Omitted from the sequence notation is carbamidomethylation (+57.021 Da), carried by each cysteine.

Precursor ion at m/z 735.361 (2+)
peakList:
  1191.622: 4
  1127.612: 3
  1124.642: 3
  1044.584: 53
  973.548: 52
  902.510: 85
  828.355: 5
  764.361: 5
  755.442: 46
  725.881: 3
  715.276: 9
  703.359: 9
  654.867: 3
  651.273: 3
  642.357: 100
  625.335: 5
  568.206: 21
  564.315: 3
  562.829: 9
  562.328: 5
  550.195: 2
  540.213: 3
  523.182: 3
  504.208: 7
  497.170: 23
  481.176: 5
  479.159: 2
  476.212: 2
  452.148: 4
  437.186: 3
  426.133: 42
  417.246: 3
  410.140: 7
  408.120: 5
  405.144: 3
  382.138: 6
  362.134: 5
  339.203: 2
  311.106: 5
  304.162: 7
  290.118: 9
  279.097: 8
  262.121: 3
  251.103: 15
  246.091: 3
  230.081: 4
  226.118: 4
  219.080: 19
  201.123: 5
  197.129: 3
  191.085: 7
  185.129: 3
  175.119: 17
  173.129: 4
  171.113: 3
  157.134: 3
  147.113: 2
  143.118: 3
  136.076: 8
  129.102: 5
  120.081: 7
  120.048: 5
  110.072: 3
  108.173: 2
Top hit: DYM(ox)AAFLPQIER
Estimated confidence: 99%
Modified residues: oxidation on M3 | Calculated monoisotopic mass: 1468.7021 Da | Intensity explained: 85% | Neutral mass: 1468.707 Da
Identified fragments: imm. F at 120.081, imm. Y at 136.076, y1 at 175.119, M(ox)A-CO internal at 191.085, M(ox)A internal at 219.080, PQ internal at 226.118, a2 at 251.103, b2 at 279.097, M(ox)AA internal at 290.118, y2 at 304.162, YM(ox) internal at 311.106, LPQ internal at 339.203, b3-CH4SO at 362.134, b3-H2O at 408.120, y3 at 417.246, b3 at 426.133, M(ox)AAF internal at 437.186, b4-H2O at 479.159, b4 at 497.170, b5-CH4SO at 504.208, a5 at 540.213, b5-H2O at 550.195, b5 at 568.206, y5-NH3 at 625.335, y5 at 642.357, b6-CH4SO at 651.273, precursor-CH4SO^2 at 703.359, b6 at 715.276, y6 at 755.442, b7-CH4SO at 764.361, b7 at 828.355, y7 at 902.510, y8 at 973.548, y9 at 1044.584, y10 at 1191.622

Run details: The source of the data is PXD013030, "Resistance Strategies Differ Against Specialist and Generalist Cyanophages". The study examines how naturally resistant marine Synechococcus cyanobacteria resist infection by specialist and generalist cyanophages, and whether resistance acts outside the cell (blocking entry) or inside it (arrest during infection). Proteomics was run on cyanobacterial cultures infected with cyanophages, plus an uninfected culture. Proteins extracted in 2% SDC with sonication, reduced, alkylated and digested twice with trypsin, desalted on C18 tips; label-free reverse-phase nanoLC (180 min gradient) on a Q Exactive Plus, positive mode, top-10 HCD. The sample: organism: Synechococcus; treatment: cyanophage infection. Protein cleavage by trypsin. The spectra were recorded with HCD fragmentation.